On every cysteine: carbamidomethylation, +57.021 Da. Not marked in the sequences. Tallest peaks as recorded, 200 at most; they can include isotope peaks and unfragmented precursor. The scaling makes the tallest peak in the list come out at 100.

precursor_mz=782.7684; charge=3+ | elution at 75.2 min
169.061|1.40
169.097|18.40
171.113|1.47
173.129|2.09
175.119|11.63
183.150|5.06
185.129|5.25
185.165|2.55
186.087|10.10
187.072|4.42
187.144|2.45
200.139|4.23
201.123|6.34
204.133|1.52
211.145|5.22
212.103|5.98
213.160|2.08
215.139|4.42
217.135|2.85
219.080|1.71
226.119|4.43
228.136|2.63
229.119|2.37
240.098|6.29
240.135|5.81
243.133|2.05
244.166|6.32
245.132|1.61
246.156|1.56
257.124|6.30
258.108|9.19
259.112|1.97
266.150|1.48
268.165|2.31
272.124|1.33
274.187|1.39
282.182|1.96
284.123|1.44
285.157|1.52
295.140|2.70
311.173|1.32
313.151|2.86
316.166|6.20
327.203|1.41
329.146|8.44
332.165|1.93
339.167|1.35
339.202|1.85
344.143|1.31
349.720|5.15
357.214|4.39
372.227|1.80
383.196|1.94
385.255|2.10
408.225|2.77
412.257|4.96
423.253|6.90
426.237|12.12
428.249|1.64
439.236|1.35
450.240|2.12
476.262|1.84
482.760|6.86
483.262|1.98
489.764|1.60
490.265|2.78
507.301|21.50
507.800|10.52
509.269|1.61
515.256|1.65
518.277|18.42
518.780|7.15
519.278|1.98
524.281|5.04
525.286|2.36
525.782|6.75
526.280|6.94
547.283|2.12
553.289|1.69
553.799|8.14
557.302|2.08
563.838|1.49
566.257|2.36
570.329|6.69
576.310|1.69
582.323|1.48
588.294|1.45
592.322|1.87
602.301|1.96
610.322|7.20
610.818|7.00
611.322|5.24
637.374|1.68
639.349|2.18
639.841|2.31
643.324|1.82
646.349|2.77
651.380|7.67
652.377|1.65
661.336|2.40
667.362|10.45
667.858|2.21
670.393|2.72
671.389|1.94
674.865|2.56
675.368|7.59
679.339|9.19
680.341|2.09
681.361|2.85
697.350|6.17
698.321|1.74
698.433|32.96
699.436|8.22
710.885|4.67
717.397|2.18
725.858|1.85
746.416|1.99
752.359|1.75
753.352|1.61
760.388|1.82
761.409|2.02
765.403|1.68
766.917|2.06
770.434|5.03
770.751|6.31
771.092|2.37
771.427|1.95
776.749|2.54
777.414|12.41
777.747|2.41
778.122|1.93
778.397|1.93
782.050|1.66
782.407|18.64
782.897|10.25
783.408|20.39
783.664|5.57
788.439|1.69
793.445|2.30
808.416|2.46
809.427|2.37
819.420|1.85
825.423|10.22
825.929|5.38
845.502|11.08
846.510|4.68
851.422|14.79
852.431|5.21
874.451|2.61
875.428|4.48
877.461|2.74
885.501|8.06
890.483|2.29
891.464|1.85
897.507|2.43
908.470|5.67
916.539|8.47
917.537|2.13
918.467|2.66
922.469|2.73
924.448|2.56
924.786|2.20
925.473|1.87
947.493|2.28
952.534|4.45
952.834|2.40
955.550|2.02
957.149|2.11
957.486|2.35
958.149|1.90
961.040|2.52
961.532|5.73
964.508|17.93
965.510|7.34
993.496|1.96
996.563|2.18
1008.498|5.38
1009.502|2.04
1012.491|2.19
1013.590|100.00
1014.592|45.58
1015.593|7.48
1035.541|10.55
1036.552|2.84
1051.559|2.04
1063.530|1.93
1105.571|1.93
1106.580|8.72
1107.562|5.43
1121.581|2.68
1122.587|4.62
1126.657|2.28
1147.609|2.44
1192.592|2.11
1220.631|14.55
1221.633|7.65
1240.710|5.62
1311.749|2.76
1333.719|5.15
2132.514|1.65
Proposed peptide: IPGGTPSSPGLAANLPAFPANLRK - low, 60%; else PIGGTPSSPGLAANLPAFPANLRK - very low, 35%
Peak annotations (top candidate):
- 169.097: internal PA
- 171.113: internal GL
- 183.150: a2
- 185.129: internal LA
- 186.087: internal AN
- 200.139: y3-NH3^2+
- 211.145: b2
- 212.103: internal PGG
- 228.136: internal NL
- 257.124: internal AAN
- 268.165: b3
- 272.124: internal PSS
- 282.182: internal LPA
- 313.151: internal PGGT
- 316.166: internal PAF
- 329.146: internal SSPG
- 339.202: internal PGLA
- 349.720: y6^2+
- 408.225: b5-H2O
- 423.253: y7^2+
- 426.237: b5
- 507.301: y9^2+
- 507.800: y9^2+ isotope
- 524.281: internal PGLAAN
- 525.286: internal PGLAAN isotope
- 563.838: y10^2+
- 582.323: a7
- 592.322: b7-H2O
- 610.322: b7
- 611.322: b7 isotope
- 679.339: b8-H2O
- 680.341: b8-H2O isotope
- 697.350: b8
- 698.433: y6
- 699.436: y6 isotope
- 845.502: y7
- 846.510: y7 isotope
- 851.422: b10
- 852.431: b10 isotope
- 916.539: y8
- 917.537: y8 isotope
- 952.534: y19-NH3^2+
- 961.040: y19^2+
- 964.508: b11
- 965.510: b11 isotope
- 996.563: y9-NH3
- 1013.590: y9
- 1014.592: y9 isotope
- 1015.593: y9 2nd isotope
- 1035.541: b12
- 1036.552: b12 isotope
- 1106.580: b13
- 1126.657: y10
- 1220.631: b14
- 1221.633: b14 isotope
- 1240.710: y11
- 1311.749: y12
- 1333.719: b15

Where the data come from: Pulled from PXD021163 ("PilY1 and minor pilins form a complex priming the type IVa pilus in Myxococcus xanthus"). The sample is from Myxococcus xanthus DK 1622. The sample: strain: DK1622 derivative. Digestion was done with trypsin. Measurements were performed with Q Exactive as the instrument.